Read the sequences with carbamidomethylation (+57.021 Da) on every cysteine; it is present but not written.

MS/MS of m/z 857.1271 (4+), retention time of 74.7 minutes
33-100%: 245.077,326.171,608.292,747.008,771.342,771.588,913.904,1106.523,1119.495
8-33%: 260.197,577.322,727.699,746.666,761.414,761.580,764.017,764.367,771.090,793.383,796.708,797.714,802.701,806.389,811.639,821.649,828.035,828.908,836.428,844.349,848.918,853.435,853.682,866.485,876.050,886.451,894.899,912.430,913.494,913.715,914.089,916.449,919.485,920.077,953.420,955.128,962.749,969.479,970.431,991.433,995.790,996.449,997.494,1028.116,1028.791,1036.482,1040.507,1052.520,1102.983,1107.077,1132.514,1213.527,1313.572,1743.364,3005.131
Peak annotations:
  245.077 b2
  260.197 y2
  577.322 y4
  746.666 y17+++
  771.090 y25++++
  771.342 y25++++ 13C
  771.588 y25++++ 13C2
  806.389 y6
  1106.523 y8
  1119.495 y17++
Leading candidate: EDVPVEMSNGEPGCHYFEQLHYNDMWLK with an M+1 precursor
Reliability: 45%
Alternatives: EDVPVEMSN(deam)GEPGCHYFEQLHYNDMWLK, 15%
Precursor neutral mass: 3424.479 Da (M+1 peak)

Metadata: Sample source (organism): Homo sapiens. Sample conditions: strain: U2OS; treatment: hydroxyurea; time: 2 h; extract: His10-SUMO-2 conjugate purification (denaturing). The digestion used trypsin. Fragmentation: HCD.